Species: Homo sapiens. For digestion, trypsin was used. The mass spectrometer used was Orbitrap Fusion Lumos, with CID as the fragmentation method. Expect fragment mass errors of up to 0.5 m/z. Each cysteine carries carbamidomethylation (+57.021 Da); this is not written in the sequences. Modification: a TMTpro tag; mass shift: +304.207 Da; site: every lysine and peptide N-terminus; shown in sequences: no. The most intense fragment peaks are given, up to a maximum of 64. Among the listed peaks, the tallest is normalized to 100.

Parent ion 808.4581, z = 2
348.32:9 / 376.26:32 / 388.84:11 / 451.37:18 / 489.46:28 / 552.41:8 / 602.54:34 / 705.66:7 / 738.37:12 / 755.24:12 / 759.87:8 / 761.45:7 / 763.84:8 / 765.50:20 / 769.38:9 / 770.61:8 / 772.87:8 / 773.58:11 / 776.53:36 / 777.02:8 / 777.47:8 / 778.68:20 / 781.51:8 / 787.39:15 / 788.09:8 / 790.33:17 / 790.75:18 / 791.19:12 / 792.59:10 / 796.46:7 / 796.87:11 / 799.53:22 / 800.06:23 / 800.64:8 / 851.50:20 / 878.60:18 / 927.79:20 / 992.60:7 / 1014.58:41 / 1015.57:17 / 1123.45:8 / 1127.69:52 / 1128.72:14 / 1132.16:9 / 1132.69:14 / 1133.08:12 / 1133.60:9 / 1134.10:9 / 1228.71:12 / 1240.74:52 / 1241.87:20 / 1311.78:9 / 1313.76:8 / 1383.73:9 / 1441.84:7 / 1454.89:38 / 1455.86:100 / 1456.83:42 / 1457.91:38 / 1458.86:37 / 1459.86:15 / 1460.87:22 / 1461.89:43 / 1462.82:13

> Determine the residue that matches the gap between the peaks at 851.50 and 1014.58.
The peaks are 163.08 apart, matching tyrosine (Y) with residue mass 163.06.

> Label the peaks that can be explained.
348.32 (a1) | 376.26 (b1) | 489.46 (b2) | 602.54 (b3) | 738.37 (y6) | 765.50 (b4) | 799.53 (precursor-H2O^2+) | 851.50 (y7) | 878.60 (b5) | 992.60 (b6) | 1014.58 (y8) | 1015.57 (y8 13C) | 1127.69 (y9) | 1128.72 (y9 13C) | 1132.69 (b8-H2O) | 1240.74 (y10) | 1241.87 (y10 13C) | 1313.76 (b9) | 1441.84 (b10)

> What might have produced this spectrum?
- AILYLNTGYQR, very high

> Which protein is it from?
Alpha-2-macroglobulin (A2M, Q7SIH1, Bos taurus), residues 1041 to 1051.

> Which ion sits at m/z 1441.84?
Peak at m/z 1441.84, assigned b10: the first 10 residues (AILYLNTGYQ), charge 1+.

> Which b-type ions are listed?
b1, b2, b3, b4, b5, b6, b9 and b10.